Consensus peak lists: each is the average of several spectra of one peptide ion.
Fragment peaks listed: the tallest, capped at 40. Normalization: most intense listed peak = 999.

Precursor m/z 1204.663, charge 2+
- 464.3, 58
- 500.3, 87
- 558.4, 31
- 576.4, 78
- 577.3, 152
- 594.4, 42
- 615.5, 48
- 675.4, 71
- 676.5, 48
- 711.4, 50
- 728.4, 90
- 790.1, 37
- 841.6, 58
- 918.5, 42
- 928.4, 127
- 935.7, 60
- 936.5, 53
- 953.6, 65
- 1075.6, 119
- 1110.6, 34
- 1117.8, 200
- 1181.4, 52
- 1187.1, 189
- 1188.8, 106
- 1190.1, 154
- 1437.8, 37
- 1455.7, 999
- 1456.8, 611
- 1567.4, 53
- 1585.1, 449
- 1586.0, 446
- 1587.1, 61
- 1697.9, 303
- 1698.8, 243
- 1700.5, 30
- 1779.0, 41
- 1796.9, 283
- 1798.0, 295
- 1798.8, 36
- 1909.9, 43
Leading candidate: SSPLNIVIEPAVLFSILDHSTR
Conf.: almost certain
Other candidates: nothing close
PTMs: none | Calculated mass: 2407.3111 Da | Share of listed intensity explained: 79% | Bonds covered: 11 of 21 | Protein match: Eukaryotic translation initiation factor 3 subunit F (eif3f, O43060) | Location: 18-39 | Taxon: Schizosaccharomyces pombe | Order not fixed by the main ion series: S1-I6, P10-V12, H19-R22
Peaks accounted for:
ion	m/z
y4	500.3
y5	615.5
y6	728.4
y7	841.6
y8	928.4
y9	1075.6
y10	1188.8
y13	1455.7
y14	1585.1
y15	1697.9
y16	1796.9
b9	953.6
y13-H2O	1437.8
y16-H2O	1779.0
b6-H2O	594.4
b9-H2O	935.7
y20++ or b21++	1117.8
y13 isotope	1456.8
y14 isotope	1586.0
y15 isotope	1698.8
y16 isotope	1798.0

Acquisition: Source species: Schizosaccharomyces pombe. Fragment ions were generated by CID. Fragment tolerance: 0.5 m/z.